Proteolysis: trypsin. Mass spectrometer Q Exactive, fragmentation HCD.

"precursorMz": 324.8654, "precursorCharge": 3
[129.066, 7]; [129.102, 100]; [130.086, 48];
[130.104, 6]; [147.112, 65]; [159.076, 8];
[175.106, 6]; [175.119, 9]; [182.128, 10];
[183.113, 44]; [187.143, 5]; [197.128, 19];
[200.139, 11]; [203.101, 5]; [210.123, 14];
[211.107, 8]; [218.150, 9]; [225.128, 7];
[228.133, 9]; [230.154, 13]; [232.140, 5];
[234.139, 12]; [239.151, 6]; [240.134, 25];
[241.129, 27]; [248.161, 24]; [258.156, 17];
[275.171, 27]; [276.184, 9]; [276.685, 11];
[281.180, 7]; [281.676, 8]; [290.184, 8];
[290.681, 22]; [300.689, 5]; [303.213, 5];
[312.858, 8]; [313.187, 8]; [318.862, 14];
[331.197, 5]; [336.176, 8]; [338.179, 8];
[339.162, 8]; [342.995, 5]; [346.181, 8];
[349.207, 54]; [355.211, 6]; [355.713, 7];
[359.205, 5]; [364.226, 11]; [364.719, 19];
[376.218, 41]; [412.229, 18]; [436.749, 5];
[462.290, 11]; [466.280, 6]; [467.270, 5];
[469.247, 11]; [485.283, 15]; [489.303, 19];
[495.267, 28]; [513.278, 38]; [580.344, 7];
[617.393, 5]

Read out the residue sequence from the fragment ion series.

Precursor (3+) at m/z 324.8654: neutral mass 971.574 Da.

From a start of water plus a proton (19.018), the y ions read from the C-terminal end:
y1 147.112: +128.094 = K
y2 218.150: +71.038 = A
y3 275.171: +57.021 = G
y4 376.218: +101.047 = T
y5 489.303: +113.085 = L/I
y6 617.393: +128.090 = K
Last y -> MH+ (whole peptide): 355.19 = a gap (residues unknown)

Putting the steps together: (355.19 Da)KLTGAK. This is not a full sequence. I and L are not distinguished.

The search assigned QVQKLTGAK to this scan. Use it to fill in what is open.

The gap of 355.19 is QVQ, calculated 355.186.
The peptide's calculated mass is 971.576 Da.

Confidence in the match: 99%
Peak identities: 147.112: y1, 218.150: y2, 275.171: y3, 376.218: y4, 489.303: y5, 617.393: y6, 228.133: b2, 129.102: y1-18, 130.086: y1-17, 300.689: y6-17^2, 364.226: y7-18^2, 364.719: y7-17^2, 210.123: b2-18, 211.107: b2-17, 338.179: b3-18, 339.162: b3-17, 466.280: b4-18, 580.344: b5-17, 290.184: b5-18^2, 200.139: a2, 318.862: parent-18^3, 130.104: y1-18 M+1